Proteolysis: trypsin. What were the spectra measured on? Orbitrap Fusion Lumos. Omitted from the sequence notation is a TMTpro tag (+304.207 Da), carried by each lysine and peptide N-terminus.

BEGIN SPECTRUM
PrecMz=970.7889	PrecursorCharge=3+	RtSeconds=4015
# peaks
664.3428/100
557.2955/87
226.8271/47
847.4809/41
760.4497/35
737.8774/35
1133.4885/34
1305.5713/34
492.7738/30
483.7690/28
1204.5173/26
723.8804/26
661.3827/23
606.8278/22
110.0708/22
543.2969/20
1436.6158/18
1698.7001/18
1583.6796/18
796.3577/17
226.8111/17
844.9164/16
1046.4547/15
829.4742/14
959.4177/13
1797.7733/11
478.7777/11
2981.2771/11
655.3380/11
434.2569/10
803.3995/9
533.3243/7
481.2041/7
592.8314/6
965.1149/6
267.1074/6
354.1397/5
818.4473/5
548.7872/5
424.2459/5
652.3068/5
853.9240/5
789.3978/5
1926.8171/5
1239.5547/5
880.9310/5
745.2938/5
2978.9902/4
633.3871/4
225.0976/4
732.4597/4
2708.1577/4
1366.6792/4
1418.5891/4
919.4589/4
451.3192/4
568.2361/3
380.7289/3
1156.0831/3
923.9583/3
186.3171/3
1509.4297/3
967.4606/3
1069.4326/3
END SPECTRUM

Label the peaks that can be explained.
652.3068 [y6] | 796.3577 [y8] | 959.4177 [y9] | 1046.4547 [y10] | 1133.4885 [y11] | 1204.5173 [y12] | 1305.5713 [y13] | 1436.6158 [y14] | 1583.6796 [y15] | 1698.7001 [y16] | 1797.7733 [y17] | 1926.8171 [y18] | 434.2569 [b1] | 533.3243 [b2] | 661.3827 [b3] | 760.4497 [b4] | 847.4809 [b5] | 492.7738 [b6++] | 557.2955 [b7++] | 606.8278 [b8++] | 664.3428 [b9++] | 737.8774 [b10++] | 803.3995 [b11++] | 853.9240 [b12++] | 1418.5891 [y14-H2O] | 829.4742 [b5-H2O] | 483.7690 [b6-H2O++] | 548.7872 [b7-NH3++] | 655.3380 [b9-H2O++] | 844.9164 [b12-H2O++] | 880.9310 [b13-NH3++] | 923.9583 [b14-H2O++] | 967.4606 [b15-H2O++] | 633.3871 [a3] | 732.4597 [a4] | 965.1149 [precursor-NH3+++] | 225.0976 [internal SH] | 267.1074 [internal HE] | 354.1397 [internal SHE] | 481.2041 [internal HEVD] | 110.0708 [H immonium]

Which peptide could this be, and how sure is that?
{"EVQVSHEVDFMTASSYGSGMSTTR": "99%"}

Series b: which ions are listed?
b1, b2, b3, b4, b5, b6, b7, b8, b9, b10, b11 and b12.